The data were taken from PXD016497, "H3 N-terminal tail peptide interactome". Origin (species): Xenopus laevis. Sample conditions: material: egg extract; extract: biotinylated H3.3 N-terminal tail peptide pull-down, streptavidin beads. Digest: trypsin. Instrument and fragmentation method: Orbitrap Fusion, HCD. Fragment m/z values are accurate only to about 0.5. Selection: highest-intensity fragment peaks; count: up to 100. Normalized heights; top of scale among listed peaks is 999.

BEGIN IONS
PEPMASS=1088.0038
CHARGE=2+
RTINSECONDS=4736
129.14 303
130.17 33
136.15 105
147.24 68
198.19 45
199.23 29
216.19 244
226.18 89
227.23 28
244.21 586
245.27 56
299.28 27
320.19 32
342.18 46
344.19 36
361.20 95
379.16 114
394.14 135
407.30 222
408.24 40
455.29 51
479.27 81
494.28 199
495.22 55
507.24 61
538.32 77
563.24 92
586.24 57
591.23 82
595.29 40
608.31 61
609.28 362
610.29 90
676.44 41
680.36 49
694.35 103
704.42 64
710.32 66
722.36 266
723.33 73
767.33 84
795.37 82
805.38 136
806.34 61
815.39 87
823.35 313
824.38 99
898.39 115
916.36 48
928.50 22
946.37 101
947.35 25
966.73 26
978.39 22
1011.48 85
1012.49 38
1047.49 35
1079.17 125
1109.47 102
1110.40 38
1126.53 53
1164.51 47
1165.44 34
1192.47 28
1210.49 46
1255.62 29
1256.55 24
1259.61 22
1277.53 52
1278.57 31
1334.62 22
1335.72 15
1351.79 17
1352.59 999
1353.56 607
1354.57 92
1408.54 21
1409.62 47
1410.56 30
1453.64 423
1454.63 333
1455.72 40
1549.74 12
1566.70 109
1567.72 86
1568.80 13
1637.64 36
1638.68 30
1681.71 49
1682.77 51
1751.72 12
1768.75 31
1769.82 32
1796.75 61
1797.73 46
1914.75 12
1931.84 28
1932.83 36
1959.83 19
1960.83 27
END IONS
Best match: SKYDDITPEDIMSAAMYPK
Match probability: 99%
Chemical formula: C95H147N21O33S2
Calculated mass: 2173.9912 Da
Error: +0.9 ppm
Bond coverage: 15 of 18
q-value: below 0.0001
Protein match: Pyruvate carboxylase (LOC108715122, A0A1L8GCZ4)
Location: 996-1014
Species: Xenopus laevis
Measured neutral mass: 2173.993 Da
Order not shown by the fragments: S1-K2, D5-I6
Interpreted peaks:
ion	m/z
y1-H2O	129.14
immonium Y	136.15
y1	147.24
b2-H2O	198.19
b2	216.19
y2-H2O	226.18
y2	244.21
b3-H2O	361.20
b3	379.16
y3	407.30
y3 isotope	408.24
b4	494.28
b4 isotope	495.22
y4	538.32
b5-H2O	591.23
y5 or b5	609.28
y6	680.36
a6	694.35
b6-H2O	704.42
b6	722.36
b6 isotope	723.33
y7	767.33
a7	795.37
b7-H2O	805.38
b7	823.35
b7 isotope	824.38
y8	898.39
y9	1011.48
y9 isotope	1012.49
p-H2O^2	1079.17
y10-NH3	1109.47
y10-NH3 isotope	1110.40
y10	1126.53
b10	1164.51
b10 isotope	1165.44
y11	1255.62
y11 isotope	1256.55
b11-H2O	1259.61
b11	1277.53
b11 isotope	1278.57
y12-H2O	1334.62
y12	1352.59
y12 isotope	1353.56
b12	1408.54
y13	1453.64
y13 isotope	1454.63
y14 or b14	1566.70
b15	1637.64
b15 isotope	1638.68
y15	1681.71
y15 isotope	1682.77
b16-NH3	1751.72
b16	1768.75
b16 isotope	1769.82
y16	1796.75
y16 isotope	1797.73
b17-NH3	1914.75
b17	1931.84
b17 isotope	1932.83
y17	1959.83
y17 isotope	1960.83